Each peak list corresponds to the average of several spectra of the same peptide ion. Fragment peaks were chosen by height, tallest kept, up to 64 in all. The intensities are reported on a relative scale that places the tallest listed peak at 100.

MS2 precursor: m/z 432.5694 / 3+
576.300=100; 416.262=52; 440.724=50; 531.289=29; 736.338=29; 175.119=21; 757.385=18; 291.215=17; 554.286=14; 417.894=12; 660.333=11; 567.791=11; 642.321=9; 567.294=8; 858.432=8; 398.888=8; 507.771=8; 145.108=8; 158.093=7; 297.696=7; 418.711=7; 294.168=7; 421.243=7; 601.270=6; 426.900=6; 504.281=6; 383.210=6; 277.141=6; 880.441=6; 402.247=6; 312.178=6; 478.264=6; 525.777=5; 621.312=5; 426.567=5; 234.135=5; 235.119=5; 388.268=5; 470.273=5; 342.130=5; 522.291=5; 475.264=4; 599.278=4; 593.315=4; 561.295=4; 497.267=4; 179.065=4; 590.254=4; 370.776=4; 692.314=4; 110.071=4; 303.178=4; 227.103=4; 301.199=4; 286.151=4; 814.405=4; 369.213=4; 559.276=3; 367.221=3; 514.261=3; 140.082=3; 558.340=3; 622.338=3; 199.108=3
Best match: [iTRAQ4plex]-HRTPEDIQR - almost certain
Modified residues: an iTRAQ 4-plex tag on the N-terminus; Matched intensity: 46%; Bond coverage: 8 of 8
Peak annotations:
y1	175.119
y2	303.178
y3	416.262
y4	531.289
y5	660.333
y6	757.385
y7	858.432
y8^2+	507.771
b5^2+	383.210
b6	880.441
b6^2+	440.724
b7^2+	497.267
b8^2+	561.295
y1-17	158.093
y2-17	286.151
y4-17	514.261
y5-18	642.321
b2-17	421.243
b3-17	522.291
precursor-18^3+	426.567
precursor-17^3+	426.900
internal TP	199.108
internal PE	227.103
internal PED	342.130
H immonium	110.071
cleaved tag	145.108

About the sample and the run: Species sampled: Plasmodium falciparum. Peptide fragmentation: HCD.